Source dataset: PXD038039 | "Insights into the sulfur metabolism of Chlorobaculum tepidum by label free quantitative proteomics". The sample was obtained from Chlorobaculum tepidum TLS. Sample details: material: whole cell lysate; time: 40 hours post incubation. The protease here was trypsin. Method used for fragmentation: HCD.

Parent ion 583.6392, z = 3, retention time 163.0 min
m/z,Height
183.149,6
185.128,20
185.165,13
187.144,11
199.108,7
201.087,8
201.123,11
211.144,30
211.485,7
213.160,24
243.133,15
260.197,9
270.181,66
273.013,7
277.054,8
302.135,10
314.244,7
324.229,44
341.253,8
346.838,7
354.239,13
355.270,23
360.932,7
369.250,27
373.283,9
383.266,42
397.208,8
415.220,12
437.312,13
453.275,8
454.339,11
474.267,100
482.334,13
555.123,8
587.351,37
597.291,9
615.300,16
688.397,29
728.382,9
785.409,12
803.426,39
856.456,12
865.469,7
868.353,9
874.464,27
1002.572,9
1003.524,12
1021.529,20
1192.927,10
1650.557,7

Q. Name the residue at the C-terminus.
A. R, that is, arginine.

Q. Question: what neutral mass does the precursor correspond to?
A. Neutral mass = 3 × (m/z − 1.00728) = 1747.896 Da.

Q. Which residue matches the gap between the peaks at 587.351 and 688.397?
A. The difference is 101.046, which corresponds to threonine (T), residue mass 101.048.

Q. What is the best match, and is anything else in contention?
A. ALETAEIFADTLGIER
Reliability: 99%

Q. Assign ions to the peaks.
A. 474.267 -> y4, 587.351 -> y5, 688.397 -> y6, 803.426 -> y7, 874.464 -> y8, 1021.529 -> y9, 185.128 -> b2, 415.220 -> b4, 615.300 -> b6, 728.382 -> b7, 785.409 -> y7-18, 856.456 -> y8-18, 1003.524 -> y9-18, 397.208 -> b4-18, 597.291 -> b6-18, 201.087 -> AE internal, 243.133 -> LE internal, 302.135 -> ETA internal